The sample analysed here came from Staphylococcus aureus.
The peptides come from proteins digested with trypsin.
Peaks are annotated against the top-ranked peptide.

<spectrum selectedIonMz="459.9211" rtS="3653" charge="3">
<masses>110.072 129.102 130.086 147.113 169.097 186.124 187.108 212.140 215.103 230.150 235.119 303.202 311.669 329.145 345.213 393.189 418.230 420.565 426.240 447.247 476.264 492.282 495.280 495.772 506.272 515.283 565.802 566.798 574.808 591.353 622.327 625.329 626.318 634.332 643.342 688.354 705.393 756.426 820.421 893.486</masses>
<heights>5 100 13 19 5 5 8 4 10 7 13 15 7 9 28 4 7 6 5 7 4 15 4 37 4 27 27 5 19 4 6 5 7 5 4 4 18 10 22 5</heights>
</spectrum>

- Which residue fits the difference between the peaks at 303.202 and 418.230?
  The two peaks differ by 115.028; this matches asparagine (N) with deamidation, residue mass 115.027.

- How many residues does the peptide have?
  It has 13 residues.

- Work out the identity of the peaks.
  147.113 y1 +K
303.202 y3 +GV
418.230 y4 +N[Deamidated]
515.283 y5 +P
643.342 y6 +Q
756.426 y7 +I
893.486 y8 +H
447.247 y8 2+
495.772 y9 2+ +P
574.808 y11 2+ +GT
426.240 y12 3+ +K
230.150 b2 +TK
622.327 b6
311.669 b6 2+
129.102 y1-H2O
130.086 y1-NH3
626.318 y6-NH3
565.802 y11-H2O 2+
212.140 b2-H2O
186.124 int. KG
235.119 int. PH
393.189 int. GTPH
476.264 int. PHIQ
110.072 H immonium

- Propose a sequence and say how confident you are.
  TKGTPHIQPN[Deamidated]GVK
Estimated probability: 0.99